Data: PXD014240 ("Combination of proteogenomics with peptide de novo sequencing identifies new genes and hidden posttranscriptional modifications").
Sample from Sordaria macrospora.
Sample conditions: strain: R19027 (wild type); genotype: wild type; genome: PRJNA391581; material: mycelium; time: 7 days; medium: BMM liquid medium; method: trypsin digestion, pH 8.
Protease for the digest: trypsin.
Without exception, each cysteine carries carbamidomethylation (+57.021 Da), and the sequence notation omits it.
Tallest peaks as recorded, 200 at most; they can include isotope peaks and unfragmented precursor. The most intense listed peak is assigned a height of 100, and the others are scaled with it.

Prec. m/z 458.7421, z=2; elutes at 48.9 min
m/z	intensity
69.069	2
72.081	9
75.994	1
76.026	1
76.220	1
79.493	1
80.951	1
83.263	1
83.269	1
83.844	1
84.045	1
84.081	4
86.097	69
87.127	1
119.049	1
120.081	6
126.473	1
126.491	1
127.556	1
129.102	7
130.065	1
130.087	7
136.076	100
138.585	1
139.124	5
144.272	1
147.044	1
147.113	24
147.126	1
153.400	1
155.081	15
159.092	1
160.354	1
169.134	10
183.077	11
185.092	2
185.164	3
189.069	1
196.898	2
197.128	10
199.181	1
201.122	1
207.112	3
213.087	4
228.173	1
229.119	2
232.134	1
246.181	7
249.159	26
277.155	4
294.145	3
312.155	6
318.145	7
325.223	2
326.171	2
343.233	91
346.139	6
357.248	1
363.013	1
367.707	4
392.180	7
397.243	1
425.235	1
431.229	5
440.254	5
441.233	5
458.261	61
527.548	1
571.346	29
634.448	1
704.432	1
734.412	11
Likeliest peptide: [Gln->pyro-Glu]-QAYIDPVK
Confidence: very high, 99%
Modifications: cyclisation to pyroglutamate on the N-terminus
Molecular formula: C43H65N9O13
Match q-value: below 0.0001
Protein: STI1 domain-containing protein (SMACR_01394, A0A8S8ZUE7)
Location: 376-383
Protein's organism: Sordaria macrospora
Neutral mass: 915.470 Da
Matched peaks:
| m/z | ion |
|---|---|
| 72.081 | immonium V |
| 84.045 | a1 |
| 84.081 | immonium K-NH3 |
| 86.097 | immonium L/I |
| 129.102 | y1-H2O |
| 130.087 | y1-NH3 |
| 136.076 | immonium Y |
| 147.113 | y1 |
| 155.081 | a2 |
| 169.134 | internal PV-CO |
| 183.077 | b2 |
| 185.092 | internal DP-CO |
| 197.128 | internal PV |
| 201.122 | internal ID-CO |
| 213.087 | internal DP |
| 229.119 | internal ID |
| 246.181 | y2 |
| 249.159 | internal YI-CO |
| 277.155 | internal YI |
| 312.155 | internal DPV |
| 318.145 | a3 |
| 325.223 | y3-H2O |
| 326.171 | internal IDP |
| 343.233 | y3 |
| 346.139 | b3 |
| 367.707 | y6^2+ |
| 392.180 | internal YID |
| 440.254 | y4-H2O |
| 441.233 | y4-NH3 |
| 571.346 | y5 |
| 734.412 | y6 |